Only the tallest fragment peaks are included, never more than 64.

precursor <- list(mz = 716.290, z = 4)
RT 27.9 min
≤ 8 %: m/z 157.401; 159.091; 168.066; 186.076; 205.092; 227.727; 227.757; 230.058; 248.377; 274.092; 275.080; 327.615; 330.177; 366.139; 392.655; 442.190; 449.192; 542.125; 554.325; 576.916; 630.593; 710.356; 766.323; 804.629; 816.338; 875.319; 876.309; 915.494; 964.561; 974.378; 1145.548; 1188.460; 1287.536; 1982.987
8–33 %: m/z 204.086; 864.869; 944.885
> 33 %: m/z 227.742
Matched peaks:
imm. W: 159.09
b_2: 275.08
y_4: 449.19
y_15^3: 576.92
y_14^2: 816.34
y_15^2: 864.87
b_8: 875.32
y_16^2: 944.89
b_9: 974.38
y_10: 1188.46
y_11: 1287.54
Shortlist:
  C[Carbamidomethyl]NPGTGQC[Carbamidomethyl]VC[Carbamidomethyl]PTGWVGEQC[Carbamidomethyl]QHC[Carbamidomethyl]GGR [0.90]
Chemical formula: C112H172N40O39S5
Monoisotopic mass: 2861.1309 Da
Explained intensity: 26%
Backbone bonds with an ion: 8 of 24
Neutral mass: 2861.131 Da

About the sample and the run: The proteins underwent trypsin digestion. Acquired with HCD fragmentation.